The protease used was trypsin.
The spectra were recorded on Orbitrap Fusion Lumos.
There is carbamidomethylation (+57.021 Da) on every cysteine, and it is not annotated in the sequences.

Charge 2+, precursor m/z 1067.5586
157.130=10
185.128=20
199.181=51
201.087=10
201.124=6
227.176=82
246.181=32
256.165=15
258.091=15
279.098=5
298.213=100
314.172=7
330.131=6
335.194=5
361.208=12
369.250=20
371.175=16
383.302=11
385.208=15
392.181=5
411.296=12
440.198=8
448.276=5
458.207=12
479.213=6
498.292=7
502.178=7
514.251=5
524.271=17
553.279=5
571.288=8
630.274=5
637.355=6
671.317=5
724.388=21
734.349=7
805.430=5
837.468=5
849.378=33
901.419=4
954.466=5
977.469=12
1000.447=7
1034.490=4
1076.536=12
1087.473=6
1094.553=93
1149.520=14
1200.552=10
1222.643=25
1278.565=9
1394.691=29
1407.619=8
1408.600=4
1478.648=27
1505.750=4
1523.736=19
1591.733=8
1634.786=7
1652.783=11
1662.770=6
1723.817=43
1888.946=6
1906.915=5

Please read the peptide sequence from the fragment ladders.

Neutral precursor mass: 2133.103 Da, from m/z 1067.5586 at charge 2+.

y series from the C-terminal end, starting value H2O + H+ (19.018):
y2 246.181: +227.163 = maybe K + V; order not shown
y3 361.208: +115.027 = D
y4 524.271: +163.063 = Y
y5 637.355: +113.084 = L/I
y6 724.388: +87.033 = S
y7 837.468: +113.080 = L/I
y9 1094.553: +257.085 = maybe C(+57.02) + P, or E + Q; order not shown
y10 1222.643: +128.090 = K
y12 1394.691: +172.048 = maybe D + G; order not shown
y13 1523.736: +129.045 = E
y14 1652.783: +129.047 = E
y15 1723.817: +71.034 = A
Delta (MH+ - last y): 410.29 = an unread stretch

b series read N-terminus first; origin at a proton (1.007):
b2 227.176: +226.169 = perhaps L/I + L/I
b3 298.213: +71.037 = A
b4 411.296: +113.083 = L/I
b? 1888.946: +1477.650 = an unread stretch
Step from the last b ion to MH+ less water: 227.15 = maybe A + R, or K + V; order not shown

Putting the steps together: [226.169]ALAEE[172.048]K[257.085]LSLYD[227.163]. This is not a full sequence. L = Leu or Ile.

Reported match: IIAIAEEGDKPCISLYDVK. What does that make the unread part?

II weighs 226.168, for the gap of 226.169.
GD weighs 172.048, for the gap of 172.048.
PC(cam) weighs 257.083, for the gap of 257.085.
VK weighs 227.163, for the gap of 227.163.
The whole peptide comes to 2133.103 Da, against 2133.103 measured.

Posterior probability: 0.99
Explained peaks: b3 = 298.21, y9 = 1094.55, b2 = 227.18, a2 = 199.18, y15 = 1723.82, y2 = 246.18, y12 = 1394.69, y10 = 1222.64, y6 = 724.39, IA internal = 185.13, IAIA internal = 369.25, y13 = 1523.74, y4 = 524.27, PCI internal = 371.18, AIAE internal = 385.21, AIA internal = 256.17, PC internal = 258.09, PCIS internal = 458.21, y9-H2O = 1076.54, y3 = 361.21, b4 = 411.30, y14 = 1652.78, a4 = 383.30, AE internal = 201.09, PCISL internal = 571.29, PCISLY internal = 734.35, y14-H2O = 1634.79, IAE internal = 314.17, y5 = 637.36, SLYD internal = 479.21, AEE internal = 330.13, IS internal = 201.12, b17 = 1888.95, y7 = 837.47, YD internal = 279.10, LYD internal = 392.18, y17²⁺ = 954.47